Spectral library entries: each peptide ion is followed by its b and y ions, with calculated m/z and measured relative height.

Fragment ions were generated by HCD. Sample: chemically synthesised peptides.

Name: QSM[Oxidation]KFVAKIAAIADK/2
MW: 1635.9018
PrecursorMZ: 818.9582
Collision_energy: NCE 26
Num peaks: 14
147.113 54 y1
262.140 51 y2
333.177 100 y3
446.261 39 y4
517.298 30 y5
588.335 36 y6
701.419 45 y7
745.905 55 b14^2
754.929 40 y14^2
829.514 34 y8
900.551 67 y9
999.620 56 y10
1120.618 34 b10
1146.688 85 y11

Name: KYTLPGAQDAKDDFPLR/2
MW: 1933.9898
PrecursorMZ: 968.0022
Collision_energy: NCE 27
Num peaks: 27
175.119 16 y1
292.166 13 b2
385.256 12 y3
393.213 14 b3
506.297 88 b4
532.324 100 y4
603.350 4 b5
638.320 3 y11^2
647.351 31 y5
666.831 4 y12^2
715.357 77 y13^2
731.409 8 b7
762.378 10 y6
771.899 28 y14^2
822.423 27 y15^2
890.473 6 y7
903.955 21 y16^2
961.510 30 y8
974.494 15 b9
1076.537 12 y9
1173.626 4 b11
1204.596 8 y10
1275.633 5 y11
1288.653 7 b12
1332.654 8 y12
1403.680 14 b13
1429.707 85 y13

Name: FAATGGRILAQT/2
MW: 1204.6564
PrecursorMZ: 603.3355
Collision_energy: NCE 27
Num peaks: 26
120.066 9 y1
219.113 100 b2
248.124 19 y2
290.150 36 b3
319.161 11 y3
387.716 2 b8^2
391.198 11 b4
432.245 2 y4
444.259 6 b9^2
448.219 2 b5
458.764 2 y9^2
479.777 8 b10^2
494.283 5 y10^2
529.801 3 y11^2
543.806 10 b11^2
661.342 5 b7
701.430 1 y6
758.452 12 y7
774.426 10 b8
815.473 52 y8
887.510 36 b9
916.521 53 y9
958.547 48 b10
987.558 69 y10
1058.595 13 y11
1086.605 8 b11

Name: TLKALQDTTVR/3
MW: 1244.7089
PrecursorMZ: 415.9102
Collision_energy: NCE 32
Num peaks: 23
175.119 80 y1
188.121 3 y3^2
215.139 26 b2
238.645 3 y4^2
264.181 2 b5^2
274.187 29 y2
328.211 3 b6^2
343.234 5 b3
375.235 77 y3
414.271 23 b4
416.730 14 y7^2
436.248 2 b8^2
452.248 6 y8^2
476.283 78 y4
516.296 50 y9^2
527.355 20 b5
572.838 6 y10^2
591.310 100 y5
655.414 3 b6
719.368 17 y6
770.441 4 b7
832.452 13 y7
903.489 20 y8

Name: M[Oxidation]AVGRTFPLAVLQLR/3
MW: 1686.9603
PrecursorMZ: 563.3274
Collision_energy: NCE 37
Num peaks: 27
175.119 23 y1
219.080 14 b2
265.176 1 y4^2
288.203 9 y2
316.663 6 b6^2
318.148 10 b3
390.197 12 b7^2
416.262 24 y3
438.723 12 b8^2
455.298 5 y8^2
495.266 5 b9^2
529.346 64 y4
530.784 1 b10^2
531.271 3 b5
628.414 50 y5
632.318 11 b6
685.917 37 y12^2
699.451 100 y6
735.451 37 y13^2
770.970 24 y14^2
779.387 53 b7
812.535 30 y7
909.588 31 y8
989.524 6 b9
1056.656 4 y9
1060.561 7 b10
1157.704 4 y10

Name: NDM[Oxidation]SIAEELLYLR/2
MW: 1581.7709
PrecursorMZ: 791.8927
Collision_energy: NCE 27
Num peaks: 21
175.119 8 y1
230.077 8 b2
288.203 11 y2
377.113 21 b3
451.266 25 y3
464.145 14 b4
564.350 13 y4
577.229 5 b5
648.266 3 b6
734.871 1 y12^2
777.308 2 b7
806.477 16 y6
906.351 2 b8
935.520 29 y7
1006.557 100 y8
1019.435 3 b9
1119.641 20 y9
1132.519 2 b10
1206.673 28 y10
1295.582 1 b11
1353.708 4 y11

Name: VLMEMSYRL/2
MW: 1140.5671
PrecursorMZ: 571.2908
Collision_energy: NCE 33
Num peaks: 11
132.102 7 y1
213.160 52 b2
288.203 3 y2
344.200 2 b3
451.266 4 y3
473.243 2 b4
538.298 19 y4
669.339 43 y5
798.381 52 y6
929.422 100 y7
1042.506 15 y8

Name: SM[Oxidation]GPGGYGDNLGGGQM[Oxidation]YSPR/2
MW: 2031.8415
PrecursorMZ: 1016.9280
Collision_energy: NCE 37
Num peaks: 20
175.119 28 y1
235.075 30 b2
272.172 100 y2
292.096 24 b3
359.204 63 y3
446.170 4 b5
503.192 6 b6
522.267 42 y4
666.255 4 b7
669.302 14 y5
723.277 2 b8
797.361 8 y6
854.383 8 y7
911.404 21 y8
968.425 59 y9
1081.510 14 y10
1195.552 14 y11
1310.579 6 y12
1367.601 16 y13
1530.664 5 y14

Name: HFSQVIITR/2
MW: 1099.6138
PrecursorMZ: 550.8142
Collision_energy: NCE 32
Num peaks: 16
175.119 12 y1
276.167 3 y2
285.135 60 b2
372.167 5 b3
389.251 4 y3
463.758 1 b8^2
482.285 1 y8^2
500.225 2 b4
502.335 8 y4
599.294 5 b5
601.403 8 y5
712.378 3 b6
729.462 12 y6
816.494 100 y7
825.462 1 b7
963.562 61 y8

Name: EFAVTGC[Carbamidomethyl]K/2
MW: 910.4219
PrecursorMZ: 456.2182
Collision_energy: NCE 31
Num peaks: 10
147.113 8 y1
277.118 8 b2
282.644 2 y5^2
307.143 18 y2
348.155 3 b3
364.165 30 y3
465.213 100 y4
564.281 29 y5
635.318 40 y6
782.387 3 y7